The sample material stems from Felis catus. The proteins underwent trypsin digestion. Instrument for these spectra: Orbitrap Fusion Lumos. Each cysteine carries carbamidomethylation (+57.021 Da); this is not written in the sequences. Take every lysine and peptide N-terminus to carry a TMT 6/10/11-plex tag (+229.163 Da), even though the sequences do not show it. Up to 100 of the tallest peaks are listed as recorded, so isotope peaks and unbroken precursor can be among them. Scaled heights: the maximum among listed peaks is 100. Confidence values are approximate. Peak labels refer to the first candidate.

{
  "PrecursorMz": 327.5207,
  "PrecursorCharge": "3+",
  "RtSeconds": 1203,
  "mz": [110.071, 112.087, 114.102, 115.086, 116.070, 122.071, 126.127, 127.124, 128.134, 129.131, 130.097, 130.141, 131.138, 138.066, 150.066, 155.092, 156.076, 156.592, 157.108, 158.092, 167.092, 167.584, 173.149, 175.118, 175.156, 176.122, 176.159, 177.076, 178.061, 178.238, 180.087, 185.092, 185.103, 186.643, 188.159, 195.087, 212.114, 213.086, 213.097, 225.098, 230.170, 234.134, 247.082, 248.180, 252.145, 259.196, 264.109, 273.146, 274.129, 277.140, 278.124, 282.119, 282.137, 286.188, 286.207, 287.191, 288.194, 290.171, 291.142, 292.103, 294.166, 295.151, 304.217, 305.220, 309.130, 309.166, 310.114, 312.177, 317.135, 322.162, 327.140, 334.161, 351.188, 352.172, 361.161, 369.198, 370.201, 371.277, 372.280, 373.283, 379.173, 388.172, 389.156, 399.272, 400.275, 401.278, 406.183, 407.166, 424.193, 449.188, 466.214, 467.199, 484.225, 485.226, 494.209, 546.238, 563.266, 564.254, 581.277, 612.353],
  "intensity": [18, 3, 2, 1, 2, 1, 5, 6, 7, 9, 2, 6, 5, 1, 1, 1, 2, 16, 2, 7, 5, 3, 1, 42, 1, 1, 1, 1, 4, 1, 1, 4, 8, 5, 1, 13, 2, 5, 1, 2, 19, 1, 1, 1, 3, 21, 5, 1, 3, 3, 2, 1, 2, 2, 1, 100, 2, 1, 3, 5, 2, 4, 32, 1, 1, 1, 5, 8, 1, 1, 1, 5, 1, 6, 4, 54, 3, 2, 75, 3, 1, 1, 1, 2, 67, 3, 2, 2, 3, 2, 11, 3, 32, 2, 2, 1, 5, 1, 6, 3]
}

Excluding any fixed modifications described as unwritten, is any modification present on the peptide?
Nope.

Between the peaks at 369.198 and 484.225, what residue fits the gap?
The gap comes to 115.027. The residue that fits is aspartate (D), residue mass 115.027.

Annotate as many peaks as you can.
175.118 (y1+); 312.177 (y2+); 156.592 (y2++); 369.198 (y3+); 185.103 (y3++); 484.225 (y4+); 581.277 (y5+); 291.142 (y5++); 287.191 (b1+); 400.275 (b2+); 612.353 (b4+); 157.108 (y1-H2O+); 158.092 (y1-NH3+); 294.166 (y2-H2O+); 295.151 (y2-NH3+); 351.188 (y3-H2O+); 352.172 (y3-NH3+); 466.214 (y4-H2O+); 467.199 (y4-NH3+); 563.266 (y5-H2O+); 564.254 (y5-NH3+); 282.137 (y5-H2O++); 259.196 (a1+); 372.280 (a2+); 167.092 (int(GH-CO)); 185.092 (int(PD-CO)); 195.087 (int(GH)); 213.086 (int(PD)); 310.114 (int(DGH)); 407.166 (int(PDGH)); 110.071 (immonium H); 112.087 (immonium R-NH3); 230.170 (intact tag); 126.127 (tag reporter); 127.124 (tag reporter); 128.134 (tag reporter); 129.131 (tag reporter); 130.141 (tag reporter); 131.138 (tag reporter); 176.122 (y1+ 13C); 288.194 (b1+ 13C); 370.201 (y3+ 13C); 373.283 (a2+ 13C); 401.278 (b2+ 13C); 485.226 (y4+ 13C)

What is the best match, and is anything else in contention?
- GIPDGHR 0.99

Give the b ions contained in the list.
b1, b2 and b4.

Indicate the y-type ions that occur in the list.
y1, y2, y3, y4 and y5.

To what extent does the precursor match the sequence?
Taking 327.5207 as the calculated m/z, the error equals +0.1 ppm.